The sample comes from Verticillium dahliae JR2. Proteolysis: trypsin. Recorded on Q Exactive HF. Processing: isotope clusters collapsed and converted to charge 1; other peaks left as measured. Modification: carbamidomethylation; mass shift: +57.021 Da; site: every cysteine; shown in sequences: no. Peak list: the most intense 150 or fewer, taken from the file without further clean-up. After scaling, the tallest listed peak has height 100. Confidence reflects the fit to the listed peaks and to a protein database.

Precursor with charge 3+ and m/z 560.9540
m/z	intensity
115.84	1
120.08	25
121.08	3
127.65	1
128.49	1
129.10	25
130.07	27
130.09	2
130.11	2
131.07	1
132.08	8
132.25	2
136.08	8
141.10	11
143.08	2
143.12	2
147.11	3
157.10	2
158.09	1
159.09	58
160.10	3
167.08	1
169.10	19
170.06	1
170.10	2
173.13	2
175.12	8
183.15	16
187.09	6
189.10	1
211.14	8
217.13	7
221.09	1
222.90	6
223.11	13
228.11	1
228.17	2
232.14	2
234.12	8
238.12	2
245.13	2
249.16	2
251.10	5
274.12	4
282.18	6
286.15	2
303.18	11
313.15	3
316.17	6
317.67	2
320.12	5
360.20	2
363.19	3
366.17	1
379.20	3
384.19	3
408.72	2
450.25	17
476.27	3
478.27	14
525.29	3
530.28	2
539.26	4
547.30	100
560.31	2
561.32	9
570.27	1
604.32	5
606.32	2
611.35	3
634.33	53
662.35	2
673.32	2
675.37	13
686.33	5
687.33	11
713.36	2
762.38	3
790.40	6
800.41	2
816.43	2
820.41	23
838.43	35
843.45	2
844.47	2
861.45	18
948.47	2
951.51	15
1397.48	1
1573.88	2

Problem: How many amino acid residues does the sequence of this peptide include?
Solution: The peptide has 16 residues.

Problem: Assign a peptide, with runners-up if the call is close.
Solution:
#1 SYKVPSAGAWSPFAGR (99%)

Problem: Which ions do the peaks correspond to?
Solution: 120.08 (Imm-F), 121.08 (Imm-F isotope), 136.08 (Imm-Y), 158.09 (y1-NH3), 159.09 (Imm-W), 160.10 (Imm-W isotope), 175.12 (y1), 217.13 (internal PF-CO), 223.11 (a2), 228.17 (internal KV), 232.14 (y2), 245.13 (internal PF), 251.10 (b2), 274.12 (internal WS), 286.15 (y3-NH3), 303.18 (y3), 313.15 (internal PSAG), 316.17 (internal PFA), 317.67 (y6++), 379.20 (b3), 384.19 (internal PSAGA), 450.25 (y4), 478.27 (b4), 530.28 (y5-NH3), 547.30 (y5), 634.33 (y6), 662.35 (b6), 790.40 (b8), 820.41 (y7), 861.45 (b9), 948.47 (y9)

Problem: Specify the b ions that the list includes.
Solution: b2, b3, b4, b6, b8 and b9.

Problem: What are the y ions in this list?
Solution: y1, y2, y3, y4, y5, y6, y7 and y9.

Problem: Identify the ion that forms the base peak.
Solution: Peak m/z 547.30 -> y5: the last 5 residues (PFAGR), charge 1+.

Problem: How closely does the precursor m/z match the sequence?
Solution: The m/z calculates to 560.9546, so the error is -1.1 ppm.